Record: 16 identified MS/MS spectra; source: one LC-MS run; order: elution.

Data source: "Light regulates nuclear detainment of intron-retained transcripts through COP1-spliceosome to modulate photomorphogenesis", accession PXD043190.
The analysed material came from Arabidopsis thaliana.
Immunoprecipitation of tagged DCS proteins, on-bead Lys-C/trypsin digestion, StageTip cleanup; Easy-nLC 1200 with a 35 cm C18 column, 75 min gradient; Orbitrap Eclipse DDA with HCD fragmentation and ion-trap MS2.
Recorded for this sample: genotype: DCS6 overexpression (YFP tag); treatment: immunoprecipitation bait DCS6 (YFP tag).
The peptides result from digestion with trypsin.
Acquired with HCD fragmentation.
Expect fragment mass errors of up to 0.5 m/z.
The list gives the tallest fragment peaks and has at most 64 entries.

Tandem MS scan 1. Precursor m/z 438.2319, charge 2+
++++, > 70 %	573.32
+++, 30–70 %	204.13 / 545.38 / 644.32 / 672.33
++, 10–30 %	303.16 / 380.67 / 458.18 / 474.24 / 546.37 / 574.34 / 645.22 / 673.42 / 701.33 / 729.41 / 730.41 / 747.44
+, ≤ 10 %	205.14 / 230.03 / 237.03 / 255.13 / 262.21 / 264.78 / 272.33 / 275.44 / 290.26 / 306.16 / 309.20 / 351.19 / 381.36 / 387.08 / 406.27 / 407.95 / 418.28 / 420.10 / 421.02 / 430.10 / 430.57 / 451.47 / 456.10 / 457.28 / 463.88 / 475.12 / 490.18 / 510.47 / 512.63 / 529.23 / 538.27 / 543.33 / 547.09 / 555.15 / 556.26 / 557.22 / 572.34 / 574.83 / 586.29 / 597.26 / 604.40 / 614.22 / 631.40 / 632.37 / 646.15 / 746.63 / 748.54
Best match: DRDSVVGK
Reliability: almost certain
Share of listed intensity explained: 53%
Residues whose order the peaks leave open: none
Fragment assignments: y_2 204.13, b_2-17 255.13, y_3 303.16, y_7^2 380.67, b_3 387.08, b_4-18 456.10, b_4 474.24, b_4 iso1 475.12, b_5 573.32, b_5 iso1 574.34, y_6-18 586.29, y_6 604.40, b_6 672.33, b_6 iso1 673.42, a_7 701.33, b_7 729.41, b_7 iso1 730.41

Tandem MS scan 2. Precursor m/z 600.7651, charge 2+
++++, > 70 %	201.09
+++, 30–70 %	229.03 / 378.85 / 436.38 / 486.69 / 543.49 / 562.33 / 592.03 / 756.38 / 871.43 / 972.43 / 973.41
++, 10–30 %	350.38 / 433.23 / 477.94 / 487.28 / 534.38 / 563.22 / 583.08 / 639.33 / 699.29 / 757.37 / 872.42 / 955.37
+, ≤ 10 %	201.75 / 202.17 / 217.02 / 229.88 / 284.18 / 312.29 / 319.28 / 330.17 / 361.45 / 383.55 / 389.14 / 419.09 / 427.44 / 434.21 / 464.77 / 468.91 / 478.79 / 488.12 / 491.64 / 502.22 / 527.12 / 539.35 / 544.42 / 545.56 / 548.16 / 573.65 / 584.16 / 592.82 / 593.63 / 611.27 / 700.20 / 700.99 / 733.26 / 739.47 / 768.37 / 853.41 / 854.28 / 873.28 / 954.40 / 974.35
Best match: DLTDGHENGSR
Reliability: almost certain
Share of listed intensity explained: 82%
Residues whose order the peaks leave open: G9-R11
Fragment assignments: a_2 201.09, b_2 229.03, b_3-18 312.29, y_3 319.28, b_3 330.17, y_6^2 350.38, y_7^2 378.85, y_4 433.23, y_4 iso1 434.21, y_8^2 436.38, y_9-18^2 477.94, y_9^2 486.69, b_5 502.22, y_10-18^2 534.38, y_10^2 543.49, y_5 562.33, y_5 iso1 563.22, precursor-18^2 592.03, a_6 611.27, b_6 639.33, y_6 699.29, y_6 iso1 700.20, y_7 756.38, y_7 iso1 757.37, b_7 768.37, y_8-18 853.41, y_8 871.43, y_8 iso1 872.42, y_9-18 954.40, y_9-17 955.37, y_9 972.43, y_9 iso1 973.41

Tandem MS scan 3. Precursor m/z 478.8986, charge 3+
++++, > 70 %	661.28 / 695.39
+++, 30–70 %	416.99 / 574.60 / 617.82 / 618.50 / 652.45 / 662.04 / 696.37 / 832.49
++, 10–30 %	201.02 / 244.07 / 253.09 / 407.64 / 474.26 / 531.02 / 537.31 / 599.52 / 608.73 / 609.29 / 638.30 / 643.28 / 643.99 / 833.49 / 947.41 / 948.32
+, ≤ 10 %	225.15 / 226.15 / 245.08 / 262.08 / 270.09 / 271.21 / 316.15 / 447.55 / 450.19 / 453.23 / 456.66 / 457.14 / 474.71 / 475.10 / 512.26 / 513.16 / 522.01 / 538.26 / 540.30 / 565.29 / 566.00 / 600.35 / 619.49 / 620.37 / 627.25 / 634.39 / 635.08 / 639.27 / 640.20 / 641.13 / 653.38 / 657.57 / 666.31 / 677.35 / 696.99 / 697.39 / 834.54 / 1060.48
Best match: LSSSLDHGTSSTSR
Reliability: almost certain
Share of listed intensity explained: 66%
Residues whose order the peaks leave open: S10-T12, S13-R14
Fragment assignments: b_2 201.02, y_2-18 244.07, y_2 262.08, b_3-18 270.09, y_8^2 416.99, y_4 or b_9^2 450.19, y_9^2 474.26, y_10^2 531.02, y_5 537.31, y_5 iso1 538.26, y_11-18^2 565.29, y_11^2 574.60, y_12^2 617.82, y_6-18 620.37, y_6 638.30, y_6 iso1 639.27, y_13-18^2 652.45, y_13^2 661.28, y_7-18 677.35, y_7 695.39, y_7 iso1 696.37, y_8 832.49, y_8 iso1 833.49, y_9 947.41, y_9 iso1 948.32, y_10 1060.48

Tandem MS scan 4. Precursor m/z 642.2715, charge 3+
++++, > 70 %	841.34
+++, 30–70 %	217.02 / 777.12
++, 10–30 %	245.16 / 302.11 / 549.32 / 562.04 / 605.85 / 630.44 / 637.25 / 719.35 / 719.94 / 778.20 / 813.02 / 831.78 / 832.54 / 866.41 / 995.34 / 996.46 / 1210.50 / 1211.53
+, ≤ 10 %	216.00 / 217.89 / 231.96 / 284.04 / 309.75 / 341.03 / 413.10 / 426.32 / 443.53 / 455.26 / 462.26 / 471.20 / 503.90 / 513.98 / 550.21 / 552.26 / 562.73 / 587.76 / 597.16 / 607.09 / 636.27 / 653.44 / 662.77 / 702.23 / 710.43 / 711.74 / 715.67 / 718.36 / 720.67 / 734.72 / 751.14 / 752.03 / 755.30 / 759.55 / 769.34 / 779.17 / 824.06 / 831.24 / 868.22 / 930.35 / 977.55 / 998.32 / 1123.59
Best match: DEGADNLSKEDDSSTEGR
Reliability: almost certain
Share of listed intensity explained: 59%
Residues whose order the peaks leave open: D1-E2, T15-R18
Fragment assignments: a_2 217.02, y_2 or y_4^2 231.96, b_2 245.16, b_3-18 284.04, b_3 302.11, y_4 462.26, y_5 549.32, b_11^2 587.76, y_11^2 605.85, y_6 636.27, y_12-18^2 653.44, y_12^2 662.77, y_13-18^2 710.43, y_13^2 719.35, y_7 751.14, y_14^2 777.12, y_16^2 841.34, y_8 866.41, b_9 930.35, y_9 995.34, y_9 iso1 996.46, y_10 1123.59, y_11 1210.50, y_11 iso1 1211.53

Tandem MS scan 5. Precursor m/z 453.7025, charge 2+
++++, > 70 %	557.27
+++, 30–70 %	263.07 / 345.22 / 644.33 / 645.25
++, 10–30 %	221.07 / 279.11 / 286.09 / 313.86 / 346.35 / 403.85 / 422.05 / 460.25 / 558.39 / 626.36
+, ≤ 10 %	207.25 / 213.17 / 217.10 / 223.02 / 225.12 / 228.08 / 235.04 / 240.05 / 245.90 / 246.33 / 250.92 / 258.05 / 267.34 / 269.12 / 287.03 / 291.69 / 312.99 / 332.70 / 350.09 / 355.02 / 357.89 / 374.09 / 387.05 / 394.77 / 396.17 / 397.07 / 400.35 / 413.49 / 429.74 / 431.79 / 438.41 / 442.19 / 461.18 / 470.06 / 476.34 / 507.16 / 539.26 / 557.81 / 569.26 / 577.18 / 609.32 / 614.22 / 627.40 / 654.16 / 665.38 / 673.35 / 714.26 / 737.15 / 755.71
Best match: DM[+15.9949]SPDGLR
Reliability: almost certain
Share of listed intensity explained: 55%
Residues whose order the peaks leave open: D1-M2, G6-R8
Fragment assignments: a_2 235.04, b_2 263.07, y_5^2 279.11, y_6-18^2 313.86, y_3 345.22, b_3 350.09, y_4-18 442.19, y_4 460.25, y_5-18 539.26, y_5 557.27, y_6-18 626.36, y_6 644.33, y_6 iso1 645.25, b_7-18 714.26

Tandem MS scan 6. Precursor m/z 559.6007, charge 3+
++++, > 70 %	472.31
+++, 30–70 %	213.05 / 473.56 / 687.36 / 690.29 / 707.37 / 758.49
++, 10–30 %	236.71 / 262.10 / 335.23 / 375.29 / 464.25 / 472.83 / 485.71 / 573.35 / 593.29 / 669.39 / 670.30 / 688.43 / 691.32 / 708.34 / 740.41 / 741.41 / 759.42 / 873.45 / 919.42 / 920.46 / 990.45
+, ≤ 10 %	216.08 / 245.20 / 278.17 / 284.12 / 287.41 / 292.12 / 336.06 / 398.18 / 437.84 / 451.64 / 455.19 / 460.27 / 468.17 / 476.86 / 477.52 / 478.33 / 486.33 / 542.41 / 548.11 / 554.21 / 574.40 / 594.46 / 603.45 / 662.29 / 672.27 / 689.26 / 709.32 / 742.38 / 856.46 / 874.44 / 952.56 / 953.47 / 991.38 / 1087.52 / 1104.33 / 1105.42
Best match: KYGDENPDANTPLSR
Reliability: almost certain
Share of listed intensity explained: 68%
Residues whose order the peaks leave open: K1-Y2, G3-D4, S14-R15
Fragment assignments: y_4^2 236.71, y_2-17 245.20, y_2 262.10, b_2 292.12, y_3 375.29, b_8^2 460.27, b_4 464.25, y_4 472.31, y_9-18^2 476.86, y_9^2 485.71, y_5 573.35, y_5 iso1 574.40, b_5 593.29, b_11^2 603.45, y_6-18 669.39, y_6 687.36, y_6 iso1 688.43, b_6-17 690.29, b_6-17 iso1 691.32, b_6 707.37, y_7-18 740.41, y_7-17 741.41, y_7-17 iso1 742.38, y_7 758.49, y_7 iso1 759.42, y_8-17 856.46, y_8 873.45, y_8 iso1 874.44, b_8 919.42, b_8 iso1 920.46, y_9-18 952.56, y_9-17 953.47, b_9 990.45, b_9 iso1 991.38

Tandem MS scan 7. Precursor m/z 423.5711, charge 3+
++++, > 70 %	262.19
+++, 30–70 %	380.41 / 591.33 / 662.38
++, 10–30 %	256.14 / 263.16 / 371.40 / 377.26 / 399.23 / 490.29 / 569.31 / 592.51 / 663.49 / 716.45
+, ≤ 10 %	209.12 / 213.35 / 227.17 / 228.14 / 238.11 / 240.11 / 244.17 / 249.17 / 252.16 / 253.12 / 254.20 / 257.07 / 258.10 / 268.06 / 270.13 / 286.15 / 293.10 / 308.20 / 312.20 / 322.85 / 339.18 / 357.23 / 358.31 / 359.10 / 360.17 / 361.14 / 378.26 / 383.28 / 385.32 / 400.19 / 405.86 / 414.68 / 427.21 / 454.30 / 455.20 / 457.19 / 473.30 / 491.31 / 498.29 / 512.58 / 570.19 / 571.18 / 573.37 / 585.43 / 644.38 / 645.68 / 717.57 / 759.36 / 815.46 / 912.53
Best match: VKEPVFGLHDK
Reliability: almost certain
Share of listed intensity explained: 30%
Residues whose order the peaks leave open: K2-E3, G7-L8, D10-K11
Fragment assignments: y_2-18 244.17, y_2 262.19, b_3 357.23, y_3 399.23, y_3 iso1 400.19, b_4 454.30, y_5 569.31, y_5 iso1 570.19, y_10^2 585.43, y_6 716.45, y_6 iso1 717.57, y_7 815.46, y_8 912.53

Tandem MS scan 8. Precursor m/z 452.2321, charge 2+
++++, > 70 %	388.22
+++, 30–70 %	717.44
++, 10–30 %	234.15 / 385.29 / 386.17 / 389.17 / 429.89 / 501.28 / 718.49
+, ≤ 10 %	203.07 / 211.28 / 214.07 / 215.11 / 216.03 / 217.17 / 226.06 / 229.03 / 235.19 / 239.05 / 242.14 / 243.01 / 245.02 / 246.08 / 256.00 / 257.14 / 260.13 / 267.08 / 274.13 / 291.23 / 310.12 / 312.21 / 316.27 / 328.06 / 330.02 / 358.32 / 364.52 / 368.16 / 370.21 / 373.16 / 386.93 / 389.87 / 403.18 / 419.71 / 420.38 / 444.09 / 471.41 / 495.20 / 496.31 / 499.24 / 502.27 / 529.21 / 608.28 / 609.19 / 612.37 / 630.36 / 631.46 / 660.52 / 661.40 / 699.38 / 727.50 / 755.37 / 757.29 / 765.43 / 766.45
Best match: WSEIPGSK
Reliability: almost certain
Share of listed intensity explained: 56%
Residues whose order the peaks leave open: none
Fragment assignments: y_2 234.15, a_2 246.08, y_3 291.23, y_4-18 370.21, b_3-18 385.29, y_4 388.22, y_4 iso1 389.17, b_3 403.18, y_5 501.28, y_5 iso1 502.27, y_6-18 612.37, y_6 630.36, y_7-18 699.38, y_7 717.44, y_7 iso1 718.49, b_7 757.29

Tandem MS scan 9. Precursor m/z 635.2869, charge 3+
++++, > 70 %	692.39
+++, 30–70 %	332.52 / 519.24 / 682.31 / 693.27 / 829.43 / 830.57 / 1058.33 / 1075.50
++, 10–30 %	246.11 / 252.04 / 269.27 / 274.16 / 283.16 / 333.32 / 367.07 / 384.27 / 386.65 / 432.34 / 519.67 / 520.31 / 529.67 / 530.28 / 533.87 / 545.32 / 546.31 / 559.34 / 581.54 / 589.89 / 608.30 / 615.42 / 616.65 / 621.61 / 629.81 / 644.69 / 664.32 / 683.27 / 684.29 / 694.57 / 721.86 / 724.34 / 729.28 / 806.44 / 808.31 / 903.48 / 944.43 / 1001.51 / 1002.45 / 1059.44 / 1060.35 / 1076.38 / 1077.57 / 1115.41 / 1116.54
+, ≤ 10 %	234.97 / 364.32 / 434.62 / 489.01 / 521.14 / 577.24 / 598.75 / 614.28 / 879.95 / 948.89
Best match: SGDREFPNGDFYSGEVK
Reliability: almost certain
Share of listed intensity explained: 44%
Residues whose order the peaks leave open: S1-E5, G14-E15, V16-K17
Fragment assignments: y_2 246.11, y_4 432.34, y_5 519.24, b_5 545.32, y_6-18 or a_6 664.32, y_6 682.31, y_6 iso1 683.27, b_6 692.39, b_6 iso1 693.27, y_7 829.43, b_8 903.48, y_8 944.43, y_9 1001.51, b_10 1075.50, b_10 iso1 1076.38, y_10 1115.41, y_10 iso1 1116.54

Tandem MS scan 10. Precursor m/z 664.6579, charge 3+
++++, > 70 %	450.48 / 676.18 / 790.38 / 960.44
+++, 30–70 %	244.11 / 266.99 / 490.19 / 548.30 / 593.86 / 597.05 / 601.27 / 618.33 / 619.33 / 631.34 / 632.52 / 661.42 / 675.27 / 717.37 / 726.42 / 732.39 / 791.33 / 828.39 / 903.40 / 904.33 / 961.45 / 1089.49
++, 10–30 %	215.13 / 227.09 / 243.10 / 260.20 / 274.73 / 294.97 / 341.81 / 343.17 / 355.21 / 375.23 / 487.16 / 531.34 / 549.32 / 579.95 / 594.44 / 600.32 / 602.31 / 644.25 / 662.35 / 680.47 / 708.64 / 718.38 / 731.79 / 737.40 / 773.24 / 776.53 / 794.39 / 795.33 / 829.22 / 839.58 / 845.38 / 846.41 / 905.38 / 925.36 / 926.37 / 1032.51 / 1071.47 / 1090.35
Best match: KGM[+15.9949]SQLELEDQVQDDLK
Reliability: almost certain
Share of listed intensity explained: 43%
Residues whose order the peaks leave open: K1-Q5, L16-K17
Fragment assignments: y_2 260.20, b_5^2 274.73, y_3 375.23, y_4 490.19, b_5 548.30, b_5 iso1 549.32, y_5-18 600.32, y_5 618.33, y_5 iso1 619.33, b_6 661.42, b_6 iso1 662.35, y_6 717.37, y_6 iso1 718.38, b_7 790.38, b_7 iso1 791.33, y_7 845.38, b_8 903.40, b_8 iso1 904.33, y_8 960.44, y_8 iso1 961.45, b_9 1032.51, y_9-18 1071.47, y_9 1089.49, y_9 iso1 1090.35

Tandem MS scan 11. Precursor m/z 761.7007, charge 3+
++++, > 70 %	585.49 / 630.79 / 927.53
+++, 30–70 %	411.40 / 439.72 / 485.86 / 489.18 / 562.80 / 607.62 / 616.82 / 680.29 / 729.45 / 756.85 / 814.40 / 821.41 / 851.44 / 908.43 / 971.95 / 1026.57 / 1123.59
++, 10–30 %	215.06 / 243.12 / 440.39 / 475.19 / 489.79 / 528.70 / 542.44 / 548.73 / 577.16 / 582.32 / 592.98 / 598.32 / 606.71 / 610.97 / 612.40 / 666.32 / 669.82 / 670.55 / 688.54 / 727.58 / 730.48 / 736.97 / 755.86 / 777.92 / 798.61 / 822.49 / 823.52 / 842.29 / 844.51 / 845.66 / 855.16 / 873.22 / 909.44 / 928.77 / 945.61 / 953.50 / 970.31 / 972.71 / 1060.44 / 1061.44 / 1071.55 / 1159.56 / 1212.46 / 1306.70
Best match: TDHSSVHGGVFVDTDPLDSLGK
Reliability: highly likely
Share of listed intensity explained: 28%
Residues whose order the peaks leave open: T1-G8, P16-K22
Fragment assignments: b_8^2 411.40, b_9^2 439.72, b_10^2 489.18, b_11^2 562.80, b_12^2 612.40, b_13^2 669.82, y_7 729.45, y_7 iso1 730.48, precursor-18^3 755.86, b_15^2 777.92, b_8 821.41, b_8 iso1 822.49, y_8 844.51, y_9 945.61, y_10 1060.44, y_10 iso1 1061.44, y_11 1159.56, y_12 1306.70

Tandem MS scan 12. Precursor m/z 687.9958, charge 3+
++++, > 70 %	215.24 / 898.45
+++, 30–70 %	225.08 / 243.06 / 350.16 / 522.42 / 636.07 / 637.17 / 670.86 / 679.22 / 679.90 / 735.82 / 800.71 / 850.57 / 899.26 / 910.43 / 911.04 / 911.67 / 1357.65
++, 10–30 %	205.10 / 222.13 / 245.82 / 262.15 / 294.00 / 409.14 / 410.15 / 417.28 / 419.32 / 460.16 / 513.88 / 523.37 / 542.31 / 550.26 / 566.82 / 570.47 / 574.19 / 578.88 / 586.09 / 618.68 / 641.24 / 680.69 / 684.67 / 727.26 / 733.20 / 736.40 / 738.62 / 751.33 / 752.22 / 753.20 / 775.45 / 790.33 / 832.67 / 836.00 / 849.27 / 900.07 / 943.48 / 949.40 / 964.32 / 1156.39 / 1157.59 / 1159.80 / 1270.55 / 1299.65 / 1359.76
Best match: ELGYEISDEKFNDIFSR
Reliability: almost certain
Share of listed intensity explained: 49%
Residues whose order the peaks leave open: E1-L2, G3-Y4, D8-E9, N12-D13, S16-R17
Fragment assignments: y_3^2 205.10, a_2 215.24, b_2-18 225.08, b_2 243.06, y_2 262.15, y_3 409.14, y_8^2 513.88, y_4 522.42, y_4 iso1 523.37, y_10^2 636.07, y_11^2 679.22, y_12^2 735.82, y_6 751.33, y_13^2 800.71, y_7 898.45, y_7 iso1 899.26, y_15^2 910.43, y_10 1270.55, y_11 1357.65

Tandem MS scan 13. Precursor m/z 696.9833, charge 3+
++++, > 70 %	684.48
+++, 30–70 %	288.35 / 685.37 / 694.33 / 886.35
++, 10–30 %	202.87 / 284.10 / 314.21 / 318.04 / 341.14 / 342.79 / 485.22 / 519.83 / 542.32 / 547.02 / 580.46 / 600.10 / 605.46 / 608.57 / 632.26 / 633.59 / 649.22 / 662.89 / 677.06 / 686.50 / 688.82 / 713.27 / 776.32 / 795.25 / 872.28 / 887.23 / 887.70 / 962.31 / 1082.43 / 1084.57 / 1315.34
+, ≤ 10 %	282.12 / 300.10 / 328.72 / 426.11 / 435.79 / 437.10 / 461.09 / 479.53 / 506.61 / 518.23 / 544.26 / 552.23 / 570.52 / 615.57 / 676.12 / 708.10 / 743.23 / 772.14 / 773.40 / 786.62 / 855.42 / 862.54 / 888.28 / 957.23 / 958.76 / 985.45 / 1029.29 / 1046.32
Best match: DSDDNFPTDPVSDPIADLR
Reliability: almost certain
Share of listed intensity explained: 40%
Residues whose order the peaks leave open: D1-S2, D4-N5, F6-D9, V11-D13, P14-D17, L18-R19
Fragment assignments: b_2 202.87, y_2 288.35, b_3-18 300.10, b_3 318.04, y_6^2 342.79, b_5 547.02, b_6-18 676.12, y_6 684.48, y_6 iso1 685.37, b_6 or b_13-18^2 694.33, y_14^2 772.14, y_8 or y_16^2 886.35, y_9 985.45, y_10 1082.43

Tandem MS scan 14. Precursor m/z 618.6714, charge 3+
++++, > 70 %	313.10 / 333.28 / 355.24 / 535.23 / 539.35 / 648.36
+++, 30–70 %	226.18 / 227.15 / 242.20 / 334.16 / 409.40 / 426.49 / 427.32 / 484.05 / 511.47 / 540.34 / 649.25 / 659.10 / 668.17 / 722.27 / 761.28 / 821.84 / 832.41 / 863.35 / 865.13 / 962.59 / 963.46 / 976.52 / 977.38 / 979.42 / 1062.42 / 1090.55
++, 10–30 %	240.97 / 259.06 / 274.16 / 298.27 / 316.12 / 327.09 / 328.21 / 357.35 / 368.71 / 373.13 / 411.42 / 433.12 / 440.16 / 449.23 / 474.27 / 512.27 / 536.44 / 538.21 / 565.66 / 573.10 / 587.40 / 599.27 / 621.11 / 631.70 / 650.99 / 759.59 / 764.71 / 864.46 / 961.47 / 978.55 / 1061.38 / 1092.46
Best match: IAIQLPQEEALLSDWK
Reliability: almost certain
Share of listed intensity explained: 27%
Residues whose order the peaks leave open: I1-I3, Q4-L5, P6-Q7, A10-L11, S13-D14, W15-K16
Fragment assignments: b_3 298.27, y_2-17 316.12, y_2 333.28, y_4 535.23, b_5 539.35, y_5 648.36, y_5 iso1 649.25, y_6 or b_14^2 761.28, y_7 832.41, y_8 961.47, y_9 1090.55

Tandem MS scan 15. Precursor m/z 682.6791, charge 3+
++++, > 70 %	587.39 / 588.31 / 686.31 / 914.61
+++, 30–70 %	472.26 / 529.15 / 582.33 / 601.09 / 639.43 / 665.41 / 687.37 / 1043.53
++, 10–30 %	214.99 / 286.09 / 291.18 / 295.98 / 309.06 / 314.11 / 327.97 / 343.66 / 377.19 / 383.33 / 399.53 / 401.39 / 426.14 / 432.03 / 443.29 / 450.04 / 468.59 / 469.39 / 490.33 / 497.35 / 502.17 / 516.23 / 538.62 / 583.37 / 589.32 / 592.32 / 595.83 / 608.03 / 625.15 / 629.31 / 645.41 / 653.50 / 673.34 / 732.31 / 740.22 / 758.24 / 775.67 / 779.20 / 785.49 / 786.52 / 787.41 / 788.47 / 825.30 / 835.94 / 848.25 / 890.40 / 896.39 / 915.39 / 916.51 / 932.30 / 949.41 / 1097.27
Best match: EALSDELGTSEEVVDAIIR
Reliability: almost certain
Share of listed intensity explained: 33%
Residues whose order the peaks leave open: E1-L3, S4-D5, G8-T9, A16-R19
Fragment assignments: b_3 314.11, y_3-18 or b_4-18 383.33, y_3 or b_4 401.39, y_4 472.26, b_5 516.23, y_5 587.39, b_6 645.41, y_6 686.31, y_6 iso1 687.37, b_7 758.24, y_7 785.49, y_7 iso1 786.52, y_8 914.61, b_9 916.51, y_9 1043.53

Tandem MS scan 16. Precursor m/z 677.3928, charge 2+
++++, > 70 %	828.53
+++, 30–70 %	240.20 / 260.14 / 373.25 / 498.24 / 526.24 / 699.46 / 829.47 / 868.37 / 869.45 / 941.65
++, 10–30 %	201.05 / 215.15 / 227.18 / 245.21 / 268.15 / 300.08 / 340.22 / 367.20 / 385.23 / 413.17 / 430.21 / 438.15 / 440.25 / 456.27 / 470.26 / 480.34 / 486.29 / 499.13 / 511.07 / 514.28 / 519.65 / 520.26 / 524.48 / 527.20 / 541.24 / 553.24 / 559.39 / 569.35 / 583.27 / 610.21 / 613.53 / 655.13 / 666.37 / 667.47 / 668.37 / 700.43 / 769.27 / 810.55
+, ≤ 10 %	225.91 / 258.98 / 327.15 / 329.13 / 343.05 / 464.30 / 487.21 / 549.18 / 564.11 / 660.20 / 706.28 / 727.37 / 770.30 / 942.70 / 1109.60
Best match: [-17.0265]-QFGPIENVILIK
Reliability: almost certain
Share of listed intensity explained: 48%
Residues whose order the peaks leave open: Q1-F2, G3-P4, I11-K12
Fragment assignments: b_2 258.98, y_2 260.14, y_3 373.25, a_4 385.23, b_4 413.17, y_4 486.29, y_4 iso1 487.21, a_5 498.24, b_5 526.24, b_5 iso1 527.20, precursor-18^2 668.37, y_6 699.46, y_6 iso1 700.43, b_7 769.27, b_7 iso1 770.30, y_7 828.53, y_7 iso1 829.47, b_8 868.37, y_8 941.65, y_8 iso1 942.70